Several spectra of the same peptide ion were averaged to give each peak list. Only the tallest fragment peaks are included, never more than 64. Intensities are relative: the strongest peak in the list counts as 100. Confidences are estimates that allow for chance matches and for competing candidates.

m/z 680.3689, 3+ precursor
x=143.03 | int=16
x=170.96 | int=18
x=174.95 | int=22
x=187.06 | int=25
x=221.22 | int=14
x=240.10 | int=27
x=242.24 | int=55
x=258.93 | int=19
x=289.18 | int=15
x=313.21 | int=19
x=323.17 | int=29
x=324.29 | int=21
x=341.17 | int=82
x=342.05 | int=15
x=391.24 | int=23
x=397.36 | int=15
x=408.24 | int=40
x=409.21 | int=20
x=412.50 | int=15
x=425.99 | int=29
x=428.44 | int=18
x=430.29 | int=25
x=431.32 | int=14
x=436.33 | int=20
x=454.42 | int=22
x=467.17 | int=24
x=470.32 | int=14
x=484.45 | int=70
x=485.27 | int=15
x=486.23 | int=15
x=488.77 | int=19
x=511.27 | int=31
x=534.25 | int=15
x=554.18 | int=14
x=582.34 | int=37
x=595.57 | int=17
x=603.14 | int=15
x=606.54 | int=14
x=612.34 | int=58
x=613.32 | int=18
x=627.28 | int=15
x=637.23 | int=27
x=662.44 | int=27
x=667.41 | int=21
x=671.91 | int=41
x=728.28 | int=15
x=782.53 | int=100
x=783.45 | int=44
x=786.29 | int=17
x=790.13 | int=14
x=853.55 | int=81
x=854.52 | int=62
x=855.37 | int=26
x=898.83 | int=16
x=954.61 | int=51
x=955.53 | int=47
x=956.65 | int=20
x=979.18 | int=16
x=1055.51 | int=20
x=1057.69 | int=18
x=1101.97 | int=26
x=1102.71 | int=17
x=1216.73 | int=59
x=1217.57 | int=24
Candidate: Q[-17.0265]QTIGALQDFTAGLQPVLR
Chance of being right: 99%
PTMs: cyclisation to pyroglutamate on Q1 | Molecular formula: C91H147N25O28 | Calculated mass: 2038.0847 Da | Protein match: DNA mismatch repair protein MutS (mutS, P23909) | Protein positions: 325-343 | Protein's organism: Escherichia coli | Residues whose order the peaks leave open: Q1-Q2, I4-G5, L7-Q8, D9-F10, G13-L14, P16-R19
Peak labels:
y7 782.53
b3 341.17
y8 853.55
y4 484.45
y11 1216.73
y5 612.34
y9 954.61
y7 M+1 783.45
b6 582.34
b5 511.27
b3-H2O 323.17
b2 240.10
y11 M+1 1217.57
a7 667.41
b4-H2O 436.33
a3 313.21
y5 M+1 613.32
y4 M+1 485.27
b10-H2O++ 534.25

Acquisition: Biological source: Escherichia coli. MS/MS fragmentation: HCD. Fragment m/z values are accurate only to about 0.5.